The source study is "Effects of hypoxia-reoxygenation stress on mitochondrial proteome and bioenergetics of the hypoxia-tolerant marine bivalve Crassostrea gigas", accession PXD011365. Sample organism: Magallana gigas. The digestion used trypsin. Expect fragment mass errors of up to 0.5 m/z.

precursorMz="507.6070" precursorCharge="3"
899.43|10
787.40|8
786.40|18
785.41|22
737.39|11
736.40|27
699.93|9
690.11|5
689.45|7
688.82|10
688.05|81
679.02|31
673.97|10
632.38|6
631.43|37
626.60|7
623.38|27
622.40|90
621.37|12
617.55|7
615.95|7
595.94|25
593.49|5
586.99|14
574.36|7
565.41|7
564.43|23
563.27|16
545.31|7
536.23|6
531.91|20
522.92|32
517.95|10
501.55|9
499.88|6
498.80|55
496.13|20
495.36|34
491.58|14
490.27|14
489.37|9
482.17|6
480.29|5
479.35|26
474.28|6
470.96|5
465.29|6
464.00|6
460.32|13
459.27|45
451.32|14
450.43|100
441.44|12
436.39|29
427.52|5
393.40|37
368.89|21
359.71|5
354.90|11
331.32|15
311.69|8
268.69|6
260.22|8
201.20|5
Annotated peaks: y(2) 260.22, y(3) 331.32, y(4) 459.27, y(5) 622.40, y(6) 785.41, y(6)++ 393.40, y(8)++ 479.35, b(5) 564.43, b(6) 621.37, b(7) 736.40, b(7)++ 368.89, b(8) 899.43, b(8)++ 450.43, b(9)++ 531.91, b(10)++ 595.94, b(11)++ 631.43, b(12)++ 688.05, b(7)-H2O++ 359.71, b(9)-H2O++ 522.92, b(10)-H2O++ 586.99, b(12)-H2O++ 679.02, y(4) isotope 460.32, b(5) isotope 565.41, y(5) isotope 623.38, b(7) isotope 737.39
Match: LHSLLGDYYQALK, high
Calculated mass: 1519.8035 Da | Intensity explained: 63% | Bond coverage: 8 of 12 | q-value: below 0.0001 | Stretches of unproven order: L1-L5